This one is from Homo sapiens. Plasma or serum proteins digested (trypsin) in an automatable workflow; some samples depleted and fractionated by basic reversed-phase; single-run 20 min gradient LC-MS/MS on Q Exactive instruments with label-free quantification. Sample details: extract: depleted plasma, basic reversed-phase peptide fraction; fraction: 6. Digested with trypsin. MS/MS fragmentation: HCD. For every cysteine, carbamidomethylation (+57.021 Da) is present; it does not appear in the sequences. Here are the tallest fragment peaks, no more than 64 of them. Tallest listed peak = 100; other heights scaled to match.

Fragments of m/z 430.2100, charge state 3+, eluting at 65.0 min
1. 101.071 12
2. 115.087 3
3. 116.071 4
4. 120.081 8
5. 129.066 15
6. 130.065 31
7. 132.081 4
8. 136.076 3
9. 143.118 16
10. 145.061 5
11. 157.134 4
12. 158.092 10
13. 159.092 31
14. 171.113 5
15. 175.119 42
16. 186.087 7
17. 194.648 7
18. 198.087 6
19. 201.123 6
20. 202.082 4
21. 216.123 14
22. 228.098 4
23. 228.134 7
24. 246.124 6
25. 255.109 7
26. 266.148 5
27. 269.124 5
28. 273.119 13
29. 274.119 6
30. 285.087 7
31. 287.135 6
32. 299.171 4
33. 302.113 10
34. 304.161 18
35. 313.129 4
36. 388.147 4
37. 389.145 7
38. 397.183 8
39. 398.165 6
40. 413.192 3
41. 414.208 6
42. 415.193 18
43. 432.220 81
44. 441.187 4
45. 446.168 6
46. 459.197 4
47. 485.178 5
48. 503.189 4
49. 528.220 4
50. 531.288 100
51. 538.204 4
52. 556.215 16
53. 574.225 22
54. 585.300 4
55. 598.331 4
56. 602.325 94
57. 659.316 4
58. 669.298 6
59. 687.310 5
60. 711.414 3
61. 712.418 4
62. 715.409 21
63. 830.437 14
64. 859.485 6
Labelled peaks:
- a2, 101.071
- b2, 129.066
- int(AV-CO), 143.118
- int(GS), 145.061
- a3, 158.092
- W immonium, 159.092
- int(AV), 171.113
- y1, 175.119
- b3, 186.087
- int(GGS), 202.082
- int(VQ), 228.134
- int(SW-CO), 246.124
- b4-H2O, 255.109
- y4++, 266.148
- b4, 273.119
- int(SW), 274.119
- y2-NH3, 287.135
- int(AVQ), 299.171
- int(WD), 302.113
- y2, 304.161
- int(SWD), 389.145
- y3-H2O, 414.208
- y3-NH3, 415.193
- y3, 432.220
- b5-H2O, 441.187
- int(GSWD), 446.168
- b5, 459.197
- y4, 531.288
- b6-H2O, 556.215
- b6, 574.225
- y5-NH3, 585.300
- y5, 602.325
- a7, 659.316
- b7-H2O, 669.298
- b7, 687.310
- y6, 715.409
- y7, 830.437
Putative peptide: AGGSWDLAVQER
Assignment confidence: 90%
Alternatives: none in contention
Modifications: none | Calculated mass: 1287.6208 Da | Bond coverage: 10 of 11 | From protein: Carboxypeptidase N subunit 2 (CPN2, P22792) | Residues: 464-475 | Species: Homo sapiens | Stretches of unproven order: A1-G2